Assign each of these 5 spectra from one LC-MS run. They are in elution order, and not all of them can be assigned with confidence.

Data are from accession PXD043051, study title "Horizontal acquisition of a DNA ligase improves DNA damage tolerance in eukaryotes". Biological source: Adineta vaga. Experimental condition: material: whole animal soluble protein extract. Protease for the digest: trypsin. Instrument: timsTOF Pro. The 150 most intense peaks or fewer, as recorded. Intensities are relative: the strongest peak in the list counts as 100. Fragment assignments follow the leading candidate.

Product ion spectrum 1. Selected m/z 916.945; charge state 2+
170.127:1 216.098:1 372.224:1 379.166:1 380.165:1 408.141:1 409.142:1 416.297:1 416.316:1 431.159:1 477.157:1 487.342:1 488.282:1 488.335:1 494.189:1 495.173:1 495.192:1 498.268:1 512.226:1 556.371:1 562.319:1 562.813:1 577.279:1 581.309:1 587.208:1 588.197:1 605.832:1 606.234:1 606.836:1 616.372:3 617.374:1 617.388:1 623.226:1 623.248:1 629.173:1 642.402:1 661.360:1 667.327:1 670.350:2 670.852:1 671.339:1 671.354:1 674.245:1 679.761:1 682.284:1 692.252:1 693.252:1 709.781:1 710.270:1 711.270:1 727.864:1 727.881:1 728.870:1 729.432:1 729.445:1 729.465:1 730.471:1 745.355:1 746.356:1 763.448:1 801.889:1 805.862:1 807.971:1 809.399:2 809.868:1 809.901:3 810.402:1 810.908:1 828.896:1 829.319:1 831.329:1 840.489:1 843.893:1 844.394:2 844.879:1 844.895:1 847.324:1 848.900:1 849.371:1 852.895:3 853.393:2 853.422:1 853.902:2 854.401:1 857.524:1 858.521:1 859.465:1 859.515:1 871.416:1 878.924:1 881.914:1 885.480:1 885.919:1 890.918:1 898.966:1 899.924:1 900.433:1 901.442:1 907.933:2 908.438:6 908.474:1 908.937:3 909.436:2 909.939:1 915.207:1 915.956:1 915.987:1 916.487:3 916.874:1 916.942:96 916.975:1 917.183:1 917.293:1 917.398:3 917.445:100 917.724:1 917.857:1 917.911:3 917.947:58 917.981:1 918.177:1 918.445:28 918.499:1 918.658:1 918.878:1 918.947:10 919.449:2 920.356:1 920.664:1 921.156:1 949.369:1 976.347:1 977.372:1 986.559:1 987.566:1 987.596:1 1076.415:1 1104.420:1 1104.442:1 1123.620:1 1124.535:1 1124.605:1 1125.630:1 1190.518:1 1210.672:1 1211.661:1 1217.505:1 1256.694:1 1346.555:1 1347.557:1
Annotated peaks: nothing assigned
Proposed peptides: no confident match

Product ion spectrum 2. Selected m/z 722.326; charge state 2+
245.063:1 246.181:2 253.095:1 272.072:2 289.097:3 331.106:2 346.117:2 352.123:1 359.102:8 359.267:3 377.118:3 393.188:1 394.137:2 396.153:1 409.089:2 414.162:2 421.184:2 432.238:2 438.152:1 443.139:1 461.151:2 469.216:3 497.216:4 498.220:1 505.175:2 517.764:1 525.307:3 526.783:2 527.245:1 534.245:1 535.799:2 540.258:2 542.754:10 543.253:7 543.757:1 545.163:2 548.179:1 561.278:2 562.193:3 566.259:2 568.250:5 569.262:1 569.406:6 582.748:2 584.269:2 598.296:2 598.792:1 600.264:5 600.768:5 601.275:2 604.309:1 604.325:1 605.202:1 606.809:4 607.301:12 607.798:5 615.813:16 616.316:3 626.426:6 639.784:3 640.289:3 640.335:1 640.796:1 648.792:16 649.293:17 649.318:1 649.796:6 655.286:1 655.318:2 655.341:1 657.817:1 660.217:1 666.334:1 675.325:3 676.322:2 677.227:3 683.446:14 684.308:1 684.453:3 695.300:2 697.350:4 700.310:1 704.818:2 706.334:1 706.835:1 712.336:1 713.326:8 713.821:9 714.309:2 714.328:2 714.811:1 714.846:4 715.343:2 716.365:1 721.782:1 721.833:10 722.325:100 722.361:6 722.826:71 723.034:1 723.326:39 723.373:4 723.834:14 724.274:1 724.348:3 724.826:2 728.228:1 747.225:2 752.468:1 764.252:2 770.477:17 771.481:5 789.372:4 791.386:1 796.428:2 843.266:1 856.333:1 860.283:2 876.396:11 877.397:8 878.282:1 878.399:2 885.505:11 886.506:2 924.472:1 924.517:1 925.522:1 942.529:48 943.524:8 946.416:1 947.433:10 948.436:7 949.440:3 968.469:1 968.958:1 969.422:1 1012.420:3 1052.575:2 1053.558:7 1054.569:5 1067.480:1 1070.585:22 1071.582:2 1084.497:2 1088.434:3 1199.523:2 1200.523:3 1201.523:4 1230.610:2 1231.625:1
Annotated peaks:
* 432.238 = y3+ +WAR
* 561.278 = y4+ +E
* 675.325 = y5+ +N
* 789.372 = y6+ +N
* 876.396 = y7+ +S
* 947.433 = y8+ +A
* 1084.497 = y9+ +H
* 542.754 = y9++
* 1199.523 = y10+ +D
* 600.264 = y10++
* 648.792 = y11++ +P
* 497.216 = b4+
* 568.250 = b5+ +A
* 655.286 = b6+ +S
* 1012.420 = b9+ +NNE
* 1067.480 = y9-NH3+
* 534.245 = y9-NH3++
* 639.784 = y11-H2O++
* 540.258 = a5+
* 713.326 = p-H2O++
* 713.821 = p-NH3++
* 722.325 = p++
* 421.184 = internal-PDHA
* 498.220 = b4+ M+1
* 543.253 = y9++ M+1
* 543.757 = y9++ M+2
* 600.768 = y10++ M+1
* 601.275 = y10++ M+2
* 640.289 = y11-H2O++ M+1
* 640.796 = y11-H2O++ M+2
* 649.293 = y11++ M+1
* 649.796 = y11++ M+2
* 676.322 = y5+ M+1
* 714.328 = p-NH3++ M+1
* 722.826 = p++ M+1
* 723.326 = p++ M+2
* 723.834 = p++ M+3
* 877.397 = y7+ M+1
* 878.399 = y7+ M+2
* 948.436 = y8+ M+1
* 949.440 = y8+ M+2
* 1200.523 = y10+ M+1
* 1201.523 = y10+ M+2
Proposed peptides:
1. FPDHASNNEWAR | 99%
Calculated mass: 1442.6327 Da | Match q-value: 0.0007

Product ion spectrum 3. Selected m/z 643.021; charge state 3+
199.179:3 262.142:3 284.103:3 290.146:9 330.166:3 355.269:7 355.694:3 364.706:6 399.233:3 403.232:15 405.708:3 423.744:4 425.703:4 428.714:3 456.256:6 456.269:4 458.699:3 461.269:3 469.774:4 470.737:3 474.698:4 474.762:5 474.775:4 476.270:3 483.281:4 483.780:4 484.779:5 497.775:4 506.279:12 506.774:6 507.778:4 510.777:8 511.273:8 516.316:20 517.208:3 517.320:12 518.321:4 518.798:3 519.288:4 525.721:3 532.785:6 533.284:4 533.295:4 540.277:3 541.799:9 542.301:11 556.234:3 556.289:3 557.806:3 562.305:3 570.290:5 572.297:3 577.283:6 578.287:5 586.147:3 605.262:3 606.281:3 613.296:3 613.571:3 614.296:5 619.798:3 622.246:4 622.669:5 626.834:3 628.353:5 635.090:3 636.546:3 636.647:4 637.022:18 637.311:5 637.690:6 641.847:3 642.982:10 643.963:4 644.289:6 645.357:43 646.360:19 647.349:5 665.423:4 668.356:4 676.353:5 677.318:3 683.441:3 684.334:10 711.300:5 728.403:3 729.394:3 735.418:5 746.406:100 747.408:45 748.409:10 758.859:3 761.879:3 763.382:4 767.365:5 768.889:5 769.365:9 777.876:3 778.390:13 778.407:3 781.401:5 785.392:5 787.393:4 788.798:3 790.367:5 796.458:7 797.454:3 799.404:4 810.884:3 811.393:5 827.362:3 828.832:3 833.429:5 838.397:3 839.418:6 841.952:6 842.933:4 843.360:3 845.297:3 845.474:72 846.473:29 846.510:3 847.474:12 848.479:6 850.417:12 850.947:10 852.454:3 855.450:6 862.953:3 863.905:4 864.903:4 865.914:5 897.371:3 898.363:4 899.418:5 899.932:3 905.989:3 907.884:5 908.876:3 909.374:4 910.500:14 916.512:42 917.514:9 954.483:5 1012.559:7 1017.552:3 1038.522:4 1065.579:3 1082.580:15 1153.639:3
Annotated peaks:
* 290.146 = y2+ +DR
* 403.232 = y3+ +I
* 645.357 = y5+ +E[Methyl]V
* 746.406 = y6+ +T
* 845.474 = y7+ +V
* 916.512 = y8+ +A
* 1017.552 = y9+ +T
* 355.269 = b3+ +LVK[Methyl]
* 796.458 = b7+
* 910.500 = b8+ +N
* 506.279 = b9++ +T
* 1082.580 = b10+ +A
* 541.799 = b10++
* 728.403 = y6-H2O+
* 364.706 = y6-H2O++
* 778.390 = y14-NH3++
* 532.785 = b10-H2O++
* 637.022 = p-H2O+++
* 556.234 = internal-PTENN
* 533.284 = b10-H2O++ M+1
* 542.301 = b10++ M+1
* 646.360 = y5+ M+1
* 747.408 = y6+ M+1
* 748.409 = y6+ M+2
* 797.454 = b7+ M+1
* 846.473 = y7+ M+1
* 847.474 = y7+ M+2
* 848.479 = y7+ M+3
* 917.514 = y8+ M+1
Proposed peptides:
1. LVK[Methyl]PTENNTAVTE[Methyl]VIDR | 30%
2. LVKPTE[Methyl]NNTAVTE[Methyl]VIDR | 20%
3. LVK[Methyl]PTENNTAVTEVID[Methyl]R | 15%
4. LVKPTE[Methyl]NNTAVTEVID[Methyl]R | 10%

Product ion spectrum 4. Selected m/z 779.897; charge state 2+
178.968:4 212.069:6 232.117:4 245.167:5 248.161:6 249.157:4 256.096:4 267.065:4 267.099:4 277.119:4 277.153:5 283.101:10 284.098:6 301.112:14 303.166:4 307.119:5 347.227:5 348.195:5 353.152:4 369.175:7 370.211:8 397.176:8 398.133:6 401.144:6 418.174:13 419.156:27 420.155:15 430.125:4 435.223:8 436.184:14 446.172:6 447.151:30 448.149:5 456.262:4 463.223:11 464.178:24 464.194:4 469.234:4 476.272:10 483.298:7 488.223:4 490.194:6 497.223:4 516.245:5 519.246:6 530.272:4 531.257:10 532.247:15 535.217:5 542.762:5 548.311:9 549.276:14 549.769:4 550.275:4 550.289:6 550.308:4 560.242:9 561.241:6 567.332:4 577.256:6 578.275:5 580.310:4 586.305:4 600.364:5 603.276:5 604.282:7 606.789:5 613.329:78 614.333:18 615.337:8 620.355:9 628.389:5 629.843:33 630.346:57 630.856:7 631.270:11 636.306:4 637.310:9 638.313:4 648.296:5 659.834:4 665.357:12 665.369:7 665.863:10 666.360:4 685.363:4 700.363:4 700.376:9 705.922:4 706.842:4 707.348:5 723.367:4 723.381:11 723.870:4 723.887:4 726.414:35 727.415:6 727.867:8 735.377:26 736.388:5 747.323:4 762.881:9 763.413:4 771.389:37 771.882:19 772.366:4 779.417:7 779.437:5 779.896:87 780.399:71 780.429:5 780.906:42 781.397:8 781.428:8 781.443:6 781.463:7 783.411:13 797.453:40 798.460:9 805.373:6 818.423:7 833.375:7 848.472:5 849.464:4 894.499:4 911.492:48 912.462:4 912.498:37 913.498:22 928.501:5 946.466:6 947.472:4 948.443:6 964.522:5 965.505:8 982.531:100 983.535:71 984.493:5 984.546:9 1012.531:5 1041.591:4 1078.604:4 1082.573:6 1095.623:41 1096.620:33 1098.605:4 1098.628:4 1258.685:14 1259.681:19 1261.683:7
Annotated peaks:
* 248.161 = y2+ +TK
* 347.227 = y3+ +V
* 476.272 = y4+ +E
* 613.329 = y5+ +H
* 726.414 = y6+ +I
* 797.453 = y7+ +A
* 911.492 = y8+ +N
* 982.531 = y9+ +A
* 1095.623 = y10+ +L
* 548.311 = y10++
* 1258.685 = y11+ +Y
* 629.843 = y11++
* 665.357 = y12++ +A
* 301.112 = b3+ +NN[Deamidated]A
* 464.178 = b4+ +Y
* 577.256 = b5+ +L
* 648.296 = b6+ +A
* 833.375 = b8+ +NA
* 946.466 = b9+ +I
* 606.789 = b11++ +HE
* 706.842 = b13++ +VT
* 964.522 = y9-H2O+
* 965.505 = y9-NH3+
* 1078.604 = y10-NH3+
* 212.069 = b2-H2O+
* 283.101 = b3-H2O+
* 446.172 = b4-H2O+
* 447.151 = b4-NH3+
* 560.242 = b5-NH3+
* 631.270 = b6-NH3+
* 436.184 = a4+
* 771.389 = p-NH3++
* 779.896 = p++
* 277.153 = internal-YL
* 348.195 = internal-AYL
* 370.211 = internal-LANA
* 561.241 = b5-NH3+ M+1
* 614.333 = y5+ M+1
* 615.337 = y5+ M+2
* 665.863 = y12++ M+1
* 666.360 = y12++ M+2
* 707.348 = b13++ M+1
* 727.415 = y6+ M+1
* 780.399 = p++ M+1
* 780.906 = p++ M+2
* 798.460 = y7+ M+1
* 912.498 = y8+ M+1
* 913.498 = y8+ M+2
* 947.472 = b9+ M+1
* 983.535 = y9+ M+1
* 984.546 = y9+ M+2
* 1096.620 = y10+ M+1
* 1259.681 = y11+ M+1
Proposed peptides:
1. NN[Deamidated]AYLANAIHEVTK | 85%
2. N[Deamidated]NAYLANAIHEVTK | 10%
Calculated mass: 1557.7787 Da

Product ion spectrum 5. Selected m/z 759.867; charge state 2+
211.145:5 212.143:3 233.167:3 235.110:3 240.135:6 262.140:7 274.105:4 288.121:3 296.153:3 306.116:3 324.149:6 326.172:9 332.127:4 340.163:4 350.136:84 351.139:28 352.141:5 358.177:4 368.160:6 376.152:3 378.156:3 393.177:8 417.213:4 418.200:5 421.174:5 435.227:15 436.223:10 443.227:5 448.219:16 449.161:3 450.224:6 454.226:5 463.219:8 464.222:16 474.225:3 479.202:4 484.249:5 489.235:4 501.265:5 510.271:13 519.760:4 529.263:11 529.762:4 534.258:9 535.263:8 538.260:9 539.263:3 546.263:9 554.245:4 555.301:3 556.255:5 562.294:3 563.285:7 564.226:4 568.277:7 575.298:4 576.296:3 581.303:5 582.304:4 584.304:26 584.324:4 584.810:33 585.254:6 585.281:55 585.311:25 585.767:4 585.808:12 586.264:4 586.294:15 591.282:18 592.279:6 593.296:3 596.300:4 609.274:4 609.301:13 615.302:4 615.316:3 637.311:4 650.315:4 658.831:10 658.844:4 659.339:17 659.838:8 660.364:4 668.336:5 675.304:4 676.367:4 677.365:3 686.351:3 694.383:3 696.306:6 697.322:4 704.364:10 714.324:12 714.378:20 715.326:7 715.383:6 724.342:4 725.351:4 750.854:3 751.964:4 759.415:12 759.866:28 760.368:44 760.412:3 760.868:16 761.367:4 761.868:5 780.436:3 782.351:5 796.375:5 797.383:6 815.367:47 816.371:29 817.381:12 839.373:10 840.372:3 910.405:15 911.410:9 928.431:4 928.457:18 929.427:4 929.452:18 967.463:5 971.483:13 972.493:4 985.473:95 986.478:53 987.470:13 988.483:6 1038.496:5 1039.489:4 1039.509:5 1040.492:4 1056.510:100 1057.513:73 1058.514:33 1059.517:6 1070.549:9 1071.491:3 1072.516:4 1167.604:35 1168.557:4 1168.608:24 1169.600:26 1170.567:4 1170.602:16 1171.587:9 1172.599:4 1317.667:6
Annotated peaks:
* 262.140 = y2+ +DK
* 448.219 = y3+ +W
* 585.281 = y4+ +H
* 714.324 = y5+ +E
* 815.367 = y6+ +T
* 928.457 = y7+ +I
* 985.473 = y8+ +G
* 1056.510 = y9+ +A
* 1169.600 = y10+ +L
* 658.831 = y11++ +F
* 350.136 = b3+ +SDF
* 463.219 = b4+ +L
* 534.258 = b5+ +A
* 591.282 = b6+ +G
* 704.364 = b7+ +I
* 696.306 = y5-H2O+
* 967.463 = y8-H2O+
* 1038.496 = y9-H2O+
* 519.760 = y9-H2O++
* 332.127 = b3-H2O+
* 686.351 = b7-H2O+
* 435.227 = a4+
* 563.285 = a6+
* 676.367 = a7+
* 750.854 = p-H2O++
* 759.866 = p++
* 296.153 = internal-HW-CO
* 324.149 = internal-HW
* 368.160 = internal-TEH
* 351.139 = b3+ M+1
* 352.141 = b3+ M+2
* 715.326 = y5+ M+1
* 760.368 = p++ M+1
* 760.868 = p++ M+2
* 761.367 = p++ M+3
* 816.371 = y6+ M+1
* 817.381 = y6+ M+2
* 986.478 = y8+ M+1
* 1039.509 = y9-H2O+ M+1
* 1057.513 = y9+ M+1
* 1058.514 = y9+ M+2
* 1059.517 = y9+ M+3
* 1170.602 = y10+ M+1
Proposed peptides:
1. SDFLAGITEHWDK | 75%